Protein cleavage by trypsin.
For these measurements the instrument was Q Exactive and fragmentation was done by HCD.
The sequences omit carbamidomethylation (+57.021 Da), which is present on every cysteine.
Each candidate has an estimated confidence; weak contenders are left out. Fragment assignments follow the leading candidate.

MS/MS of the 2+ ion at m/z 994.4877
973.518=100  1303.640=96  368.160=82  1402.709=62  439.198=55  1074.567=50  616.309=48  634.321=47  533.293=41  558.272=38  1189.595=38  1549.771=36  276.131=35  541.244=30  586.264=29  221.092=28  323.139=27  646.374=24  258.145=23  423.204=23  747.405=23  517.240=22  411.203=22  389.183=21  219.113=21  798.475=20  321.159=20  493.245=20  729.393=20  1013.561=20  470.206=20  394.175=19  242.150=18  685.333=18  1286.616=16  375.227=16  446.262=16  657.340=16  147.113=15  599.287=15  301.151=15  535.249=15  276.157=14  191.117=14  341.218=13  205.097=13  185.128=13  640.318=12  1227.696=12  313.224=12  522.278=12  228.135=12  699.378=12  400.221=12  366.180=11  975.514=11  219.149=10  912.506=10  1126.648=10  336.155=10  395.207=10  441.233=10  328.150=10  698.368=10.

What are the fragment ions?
[(147.113, "y1+ +K"), (276.157, "y2+ +E"), (375.227, "y3+ +V"), (446.262, "y4+ +A"), (533.293, "y5+ +S"), (646.374, "y6+ +L"), (973.518, "y9+ +PTE"), (1074.567, "y10+ +T"), (1189.595, "y11+ +D"), (1303.640, "y12+ +N"), (1402.709, "y13+ +V"), (1549.771, "y14+ +F"), (221.092, "b2+ +YG"), (368.160, "b3+ +F"), (439.198, "b4+ +A"), (586.264, "b5+ +F"), (685.333, "b6+ +V"), (258.145, "y2-H2O+"), (1286.616, "y12-NH3+"), (411.203, "a4+"), (558.272, "a5+"), (657.340, "a6+"), (191.117, "int FA-CO"), (205.097, "int GF"), (219.113, "int FA"), (328.150, "int PTE"), (366.180, "int FAF"), (423.204, "int GFAF"), (441.233, "int PTEL")]

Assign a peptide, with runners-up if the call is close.
YGFAFVNDTPTELSAVEK [0.99]